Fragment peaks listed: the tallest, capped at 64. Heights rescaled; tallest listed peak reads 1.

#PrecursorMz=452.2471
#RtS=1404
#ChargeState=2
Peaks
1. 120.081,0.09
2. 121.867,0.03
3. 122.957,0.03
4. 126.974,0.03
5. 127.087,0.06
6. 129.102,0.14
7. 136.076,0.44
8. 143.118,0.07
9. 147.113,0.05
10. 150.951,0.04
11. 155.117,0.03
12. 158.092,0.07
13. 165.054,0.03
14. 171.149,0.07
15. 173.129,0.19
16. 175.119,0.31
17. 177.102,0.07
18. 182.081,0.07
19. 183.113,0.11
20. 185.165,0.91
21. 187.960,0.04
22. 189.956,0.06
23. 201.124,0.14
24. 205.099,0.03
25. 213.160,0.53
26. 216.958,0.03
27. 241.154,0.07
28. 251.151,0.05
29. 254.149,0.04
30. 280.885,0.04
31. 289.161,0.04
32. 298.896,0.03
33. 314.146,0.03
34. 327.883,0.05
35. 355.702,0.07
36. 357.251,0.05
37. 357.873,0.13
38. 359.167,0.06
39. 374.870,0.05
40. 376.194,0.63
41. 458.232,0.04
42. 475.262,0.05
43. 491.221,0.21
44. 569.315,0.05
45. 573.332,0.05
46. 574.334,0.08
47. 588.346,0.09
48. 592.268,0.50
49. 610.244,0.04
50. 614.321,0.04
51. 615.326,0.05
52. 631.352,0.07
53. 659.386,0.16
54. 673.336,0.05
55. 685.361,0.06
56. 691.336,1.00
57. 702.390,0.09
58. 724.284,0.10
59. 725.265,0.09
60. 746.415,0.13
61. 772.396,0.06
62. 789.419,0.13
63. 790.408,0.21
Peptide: IVVTDSGGR [confident, 99%]
Modifications: none
Molecular formula: C37H66N12O14
Precursor mass error: -2.8 ppm
Share of listed intensity explained: 60%
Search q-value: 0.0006
Source protein: Uncharacterized protein (PTSG_05269, F2U9Y7)
Protein positions: 88-96
Protein's organism: Salpingoeca rosetta
Order taken from the database: none
Annotated peaks: 158.092 (y1-NH3), 173.129 (VT-CO internal), 175.119 (y1), 183.113 (VT-H2O internal), 185.165 (a2), 201.124 (VT internal), 213.160 (b2), 289.161 (y3), 359.167 (y4-NH3), 376.194 (y4), 491.221 (y5), 592.268 (y6), 691.336 (y7), 772.396 (y8-H2O), 790.408 (y8)

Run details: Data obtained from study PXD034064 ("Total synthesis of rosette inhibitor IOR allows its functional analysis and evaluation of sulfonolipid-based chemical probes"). The protein sample was treated with trypsin for digestion.